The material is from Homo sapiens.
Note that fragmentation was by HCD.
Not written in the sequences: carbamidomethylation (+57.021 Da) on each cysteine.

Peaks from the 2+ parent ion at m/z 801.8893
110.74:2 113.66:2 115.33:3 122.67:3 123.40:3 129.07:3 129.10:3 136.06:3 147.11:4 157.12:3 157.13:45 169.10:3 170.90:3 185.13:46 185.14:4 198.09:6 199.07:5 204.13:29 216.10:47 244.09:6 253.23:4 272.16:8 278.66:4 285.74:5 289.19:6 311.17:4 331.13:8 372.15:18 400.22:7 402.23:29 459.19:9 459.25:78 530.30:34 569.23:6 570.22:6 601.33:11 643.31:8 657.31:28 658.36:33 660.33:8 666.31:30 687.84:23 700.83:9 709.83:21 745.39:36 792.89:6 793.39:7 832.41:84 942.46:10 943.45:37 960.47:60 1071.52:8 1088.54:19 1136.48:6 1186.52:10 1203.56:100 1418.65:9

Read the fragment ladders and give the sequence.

The precursor has m/z 801.8893 and charge 2+, which gives a neutral mass of 1601.764 Da.

From a start of water plus a proton (19.018), the y ions read from the C-terminal end:
y1 147.11: +128.09 = K
y2 204.13: +57.02 = G
y4 402.23: +198.10 = maybe P + T; order not shown
y5 459.25: +57.02 = G
y6 530.30: +71.05 = A
y7 601.33: +71.03 = A
y8 658.36: +57.03 = G
y9 745.39: +87.03 = S
y10 832.41: +87.02 = S
y11 960.47: +128.06 = Q
y12 1088.54: +128.07 = Q
y13 1203.56: +115.02 = perhaps D
y15 1418.65: +215.09 = maybe N + T, or Q + S; order not shown
Delta mass, final y ion to intact peptide (MH+): 184.12 = maybe A + L/I; order not shown

b series | from N-terminus | start H+ (1.007):
b2 185.13: +184.12 = maybe A + L/I; order not shown
b3 272.16: +87.03 = S
b4 400.22: +128.06 = Q
b6 643.31: +243.09 = maybe D + Q, or E + N, or G + W; order not shown

Reading, N- to C-terminus: [184.12 Da]SQ[115.02 Da]QQSSGAAG[198.10 Da]GK (unresolved stretches are given as masses).

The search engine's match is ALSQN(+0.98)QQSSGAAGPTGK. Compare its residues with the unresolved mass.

184.12 Da is AL, whose residues add up to 184.121.
115.02 Da is N(+0.98), whose residues add up to 115.027.
198.10 Da is PT, whose residues add up to 198.100.
Whole peptide: calculated 1601.765 Da, measured 1601.764.

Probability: 98%
Assignments:
mz,ion
129.07,internal GA
129.10,y1-H2O
147.11,y1
157.13,a2
185.13,b2
198.09,internal SQ-H2O
204.13,y2
216.10,internal SQ
244.09,internal QN(+0.98)
272.16,b3
331.13,internal SQN(+0.98)
372.15,internal QN(+0.98)Q
400.22,b4
402.23,y4
459.25,y5
530.30,y6
601.33,y7
643.31,b6
657.31,y14-H2O(2+)
658.36,y8
666.31,y14(2+)
700.83,y15-H2O(2+)
709.83,y15(2+)
745.39,y9
792.89,precursor-H2O(2+)
793.39,precursor-NH3(2+)
832.41,y10
942.46,y11-H2O
943.45,y11-NH3
960.47,y11
1071.52,y12-NH3
1088.54,y12
1186.52,y13-NH3
1203.56,y13
1418.65,y15